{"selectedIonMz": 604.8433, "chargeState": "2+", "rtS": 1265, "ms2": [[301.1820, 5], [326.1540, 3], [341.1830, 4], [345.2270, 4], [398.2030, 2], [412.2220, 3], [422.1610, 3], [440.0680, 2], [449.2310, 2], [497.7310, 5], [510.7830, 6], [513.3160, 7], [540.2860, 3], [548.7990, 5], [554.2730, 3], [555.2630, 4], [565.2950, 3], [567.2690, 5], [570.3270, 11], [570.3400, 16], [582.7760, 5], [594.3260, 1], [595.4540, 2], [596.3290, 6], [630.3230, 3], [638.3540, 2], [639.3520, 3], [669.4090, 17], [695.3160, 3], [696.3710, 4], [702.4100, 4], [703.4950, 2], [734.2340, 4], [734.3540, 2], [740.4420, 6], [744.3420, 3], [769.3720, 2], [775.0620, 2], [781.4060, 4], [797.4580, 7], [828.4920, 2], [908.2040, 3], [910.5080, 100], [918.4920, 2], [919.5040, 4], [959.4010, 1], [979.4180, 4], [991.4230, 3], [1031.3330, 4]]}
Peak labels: 345.23 y3 +AVR | 513.32 y5 +PA | 570.34 y6 +G | 669.41 y7 +V | 740.44 y8 +A | 398.20 b5 | 540.29 b7 +AA | 639.35 b8 +V | 696.37 b9 +G | 596.33 prec-NH3++ | 341.18 internal VP(ox)GA
Peptide matches:
* GVP(ox)GAAAVGPAAVR (0.35)
Observed mass: 1207.672 Da

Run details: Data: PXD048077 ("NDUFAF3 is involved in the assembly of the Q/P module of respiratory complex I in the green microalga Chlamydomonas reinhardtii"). The specimen is from Chlamydomonas reinhardtii. The sample: material: purified mitochondria; extract: immunoprecipitation eluate. Digest: trypsin. Spectra from Q Exactive.